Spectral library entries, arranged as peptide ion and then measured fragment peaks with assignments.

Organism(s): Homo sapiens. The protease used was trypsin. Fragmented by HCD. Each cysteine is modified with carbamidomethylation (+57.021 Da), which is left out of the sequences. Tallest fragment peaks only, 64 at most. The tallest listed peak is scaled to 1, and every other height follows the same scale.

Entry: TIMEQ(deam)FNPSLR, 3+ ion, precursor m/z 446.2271
120.082 / 0.38 Imm-F
142.124 / 0.04
143.119 / 0.02
149.046 / 0.01
157.098 / 0.02 int(PS-28)
158.093 / 0.03 y1-17
167.057 / 0.03
167.083 / 0.02 int(PS-18)
169.135 / 0.02
173.130 / 0.02
175.120 / 0.13 y1
185.093 / 0.03 int(PS)
187.145 / 0.64 a2
188.075 / 0.05
201.071 / 0.02
215.140 / 0.16 b2
217.098 / 0.02
217.138 / 0.02
231.117 / 0.04
233.097 / 0.11 int(ME-28)
236.649 / 0.18 y4^2
241.083 / 0.03
249.125 / 0.02
255.639 / 0.02
259.091 / 0.05
261.092 / 0.19 int(ME)
262.120 / 0.04 int(FN)
271.179 / 0.03 y2-17
276.644 / 0.10
280.167 / 0.02
288.205 / 0.06 y2
342.147 / 0.02
346.182 / 0.03 b3
358.210 / 0.02 y3-17
359.031 / 0.13
360.031 / 0.15
360.156 / 0.02
361.029 / 0.08
372.126 / 0.02 int(MEQ(deam)-18)
375.238 / 0.21 y3
388.152 / 0.02 int(EQ(deam)F-18)
390.135 / 0.14 int(MEQ(deam))
406.163 / 0.02 int(EQ(deam)F)
454.280 / 0.06 y4-18
455.269 / 0.08 y4-17
457.224 / 0.02
472.291 / 1.00 y4
473.178 / 0.02
475.228 / 0.04 b4
491.194 / 0.02
541.312 / 0.03
569.313 / 0.03 y5-17
576.278 / 0.02 a5
586.257 / 0.02 b5-18
586.336 / 0.14 y5
597.303 / 0.06
604.269 / 0.03 b5
733.409 / 0.07 y6
744.376 / 0.02
844.437 / 0.02 y7-18
845.427 / 0.03 y7-17
862.448 / 0.08 y7
974.463 / 0.02 y8-17
991.490 / 0.04 y8
Confidence: secure, 99%

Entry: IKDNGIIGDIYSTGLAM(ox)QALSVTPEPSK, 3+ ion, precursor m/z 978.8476
110.072 / 0.07
120.081 / 0.07
129.102 / 0.14 y1-18
136.076 / 0.17 Imm-Y
138.055 / 0.04
147.113 / 0.16 y1
187.145 / 0.17
201.125 / 0.05 int(LS)
204.087 / 0.05
215.140 / 0.17
227.103 / 0.06 int(PE)
251.149 / 0.04
261.155 / 0.05
276.102 / 0.05 int(M(ox)Q)
286.140 / 0.07 int(IGD)
313.189 / 0.05 y3-18
328.222 / 0.05
331.198 / 0.81 y3
347.138 / 0.05 int(AM(ox)Q)
398.221 / 0.06
424.221 / 0.15
528.276 / 0.06 b5
545.291 / 0.05
557.295 / 1.00 y5
581.273 / 0.04
624.338 / 0.06 b6-17
640.334 / 0.05 y6-18
641.365 / 0.16 b6
642.355 / 0.06
652.335 / 0.06 y12^2
658.343 / 0.73 y6
677.335 / 0.06
699.352 / 0.05
724.374 / 0.04 b14^2
754.448 / 0.18 b7
757.413 / 0.33 y7
779.381 / 0.04
823.935 / 0.05
844.441 / 0.77 y8
846.432 / 0.06
847.435 / 0.09
883.448 / 0.07
926.488 / 0.17 b9
950.486 / 0.15
955.475 / 0.06
957.529 / 0.65 y9
973.515 / 0.05
989.994 / 0.05
1028.565 / 0.42 y10
1039.579 / 0.06 b10
1046.585 / 0.18
1137.547 / 0.08
1138.053 / 0.16
1139.599 / 0.15 y11-17
1156.621 / 0.15 y11
1202.638 / 0.14 b11
1220.996 / 0.06
1230.073 / 0.06
1230.607 / 0.07
1231.603 / 0.08
1289.677 / 0.07 b12
1303.666 / 0.09 y12
1375.710 / 0.06
2606.234 / 0.07
Confidence: secure, 99%

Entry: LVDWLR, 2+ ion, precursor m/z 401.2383
116.073 / 0.01
120.083 / 0.03
130.067 / 0.01
132.083 / 0.01
156.116 / 0.02
158.096 / 0.02 y1-17
159.094 / 0.04 Imm-W
175.122 / 0.14 y1
185.168 / 0.52 a2
212.142 / 0.01
213.163 / 0.09 b2
255.151 / 0.01
271.180 / 0.06 y2-17
274.123 / 0.04 int(DW-28)
277.122 / 0.01
284.106 / 0.01
288.207 / 0.04 y2
302.118 / 0.07 int(DW)
328.192 / 0.01 b3
454.283 / 0.07
457.261 / 0.02 y3-17
474.289 / 0.40 y3
551.337 / 0.01
552.340 / 0.02
571.305 / 0.02 y4-18
572.293 / 0.05 y4-17
589.318 / 1.00 y4
688.387 / 0.31 y5
Confidence: secure, 99%

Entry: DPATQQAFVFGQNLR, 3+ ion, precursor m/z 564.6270
101.061 / 0.02
101.072 / 0.07 Imm-Q
103.040 / 0.26
103.055 / 0.05
103.076 / 0.05
117.056 / 0.20
120.082 / 1.00 Imm-F
133.087 / 0.11
136.077 / 0.11
147.066 / 0.04
147.103 / 0.05
157.134 / 0.05
161.082 / 0.04
165.056 / 0.08
173.130 / 0.05
175.120 / 0.11 y1
182.082 / 0.15
185.130 / 0.02
187.145 / 0.04
197.129 / 0.06
199.182 / 0.03
201.125 / 0.06
213.088 / 0.04 b2
215.140 / 0.02
217.135 / 0.02
219.150 / 0.05 int(FV-28)
247.147 / 0.02 int(FV)
257.123 / 0.04
270.146 / 0.04 int(PAT)
284.126 / 0.02 b3
288.205 / 0.08 y2
303.121 / 0.03
310.213 / 0.05
321.150 / 0.07
356.668 / 0.06
367.702 / 0.05 y6^2
369.179 / 0.05
385.177 / 0.02 b4
398.205 / 0.02 int(PATQ)
402.249 / 0.05 y3
415.212 / 0.05
415.713 / 0.05
429.210 / 0.04 int(ATQQ)
495.220 / 0.04 b5-18
513.230 / 0.02 b5
530.317 / 0.07
532.244 / 0.02
570.299 / 0.04 y5-17
587.330 / 0.48 y5
613.367 / 0.05
615.279 / 0.05
633.292 / 0.06
641.291 / 0.15 b6
649.349 / 0.02
694.313 / 0.04 b7-18
712.331 / 0.28 b7
734.399 / 0.64 y6
829.416 / 0.09
833.467 / 0.19 y7
841.380 / 0.03
859.401 / 0.11 b8
884.517 / 0.04
980.538 / 0.08 y8
988.624 / 0.02
Confidence: secure, 99%